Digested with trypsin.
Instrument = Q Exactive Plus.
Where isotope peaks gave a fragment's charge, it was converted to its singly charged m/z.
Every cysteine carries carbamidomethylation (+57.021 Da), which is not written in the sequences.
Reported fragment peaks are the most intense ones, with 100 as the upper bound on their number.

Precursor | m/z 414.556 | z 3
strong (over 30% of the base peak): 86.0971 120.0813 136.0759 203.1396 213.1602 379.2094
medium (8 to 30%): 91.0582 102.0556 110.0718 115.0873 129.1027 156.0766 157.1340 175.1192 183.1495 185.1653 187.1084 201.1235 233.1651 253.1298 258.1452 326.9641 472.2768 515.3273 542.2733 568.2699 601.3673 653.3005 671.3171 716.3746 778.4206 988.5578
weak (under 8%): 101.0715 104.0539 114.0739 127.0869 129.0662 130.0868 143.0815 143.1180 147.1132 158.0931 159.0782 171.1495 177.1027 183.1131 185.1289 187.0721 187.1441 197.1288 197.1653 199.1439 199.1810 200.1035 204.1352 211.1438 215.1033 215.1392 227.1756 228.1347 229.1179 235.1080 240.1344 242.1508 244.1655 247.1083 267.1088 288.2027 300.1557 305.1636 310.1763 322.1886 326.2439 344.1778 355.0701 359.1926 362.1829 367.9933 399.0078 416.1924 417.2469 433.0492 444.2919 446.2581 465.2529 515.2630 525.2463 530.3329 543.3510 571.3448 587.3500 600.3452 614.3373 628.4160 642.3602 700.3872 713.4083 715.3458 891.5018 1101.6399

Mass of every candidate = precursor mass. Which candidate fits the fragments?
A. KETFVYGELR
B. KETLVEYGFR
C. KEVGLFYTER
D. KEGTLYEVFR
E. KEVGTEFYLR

Answer: B

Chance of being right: 99%
Peak labels: 86.0971 is immonium L/I, 102.0556 is immonium E, 120.0813 is immonium F, 136.0759 is immonium Y, 158.0931 is y1-NH3+, 175.1192 is y1+, 240.1344 is b2-H2O+, 258.1452 is b2+, 305.1636 is y2-NH3+, 322.1886 is y2+, 359.1926 is b3+, 362.1829 is y3-NH3+, 379.2094 is y3+, 472.2768 is b4+, 525.2463 is y4-NH3+, 542.2733 is y4+, 543.3510 is a5+, 571.3448 is b5+, 653.3005 is y5-H2O+, 671.3171 is y5+, 700.3872 is b6+